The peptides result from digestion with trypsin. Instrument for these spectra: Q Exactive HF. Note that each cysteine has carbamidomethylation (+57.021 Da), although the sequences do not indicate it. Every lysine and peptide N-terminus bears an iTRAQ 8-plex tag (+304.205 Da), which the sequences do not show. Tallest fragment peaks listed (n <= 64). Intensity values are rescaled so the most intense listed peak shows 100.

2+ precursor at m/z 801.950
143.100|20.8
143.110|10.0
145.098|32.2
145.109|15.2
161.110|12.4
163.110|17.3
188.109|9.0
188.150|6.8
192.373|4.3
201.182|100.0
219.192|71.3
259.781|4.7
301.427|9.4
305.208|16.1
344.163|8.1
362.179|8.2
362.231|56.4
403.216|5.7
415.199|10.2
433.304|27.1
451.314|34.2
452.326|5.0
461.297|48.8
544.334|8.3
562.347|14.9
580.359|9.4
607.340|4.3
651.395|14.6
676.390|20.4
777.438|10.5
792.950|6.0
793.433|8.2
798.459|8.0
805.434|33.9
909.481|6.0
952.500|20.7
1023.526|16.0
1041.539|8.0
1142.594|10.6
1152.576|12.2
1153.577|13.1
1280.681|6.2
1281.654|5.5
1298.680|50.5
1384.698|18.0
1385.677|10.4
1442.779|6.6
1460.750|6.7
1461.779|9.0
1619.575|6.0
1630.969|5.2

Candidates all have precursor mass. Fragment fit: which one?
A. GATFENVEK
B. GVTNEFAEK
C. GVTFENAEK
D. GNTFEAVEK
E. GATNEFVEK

B; GVTNEFAEK. Matches among the b and y ions: 5 for A, 14 for B, 11 for C, 5 for D and 5 for E.

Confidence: almost certain
Explained peaks:
m/z 362.23: b1
m/z 461.30: b2
m/z 451.31: y1
m/z 805.43: b5
m/z 433.30: a2
m/z 952.50: b6
m/z 676.39: b4
m/z 305.21: cleaved tag
m/z 1023.53: b7
m/z 562.35: b3
m/z 651.40: y3
m/z 1153.58: b8 isotope
m/z 1152.58: b8
m/z 1142.59: y7
m/z 777.44: a5
m/z 580.36: y2
m/z 544.33: b3-H2O
m/z 793.43: precursor-NH3++
m/z 798.46: y4
m/z 1041.54: y6
m/z 909.48: y5-H2O
m/z 792.95: precursor-H2O++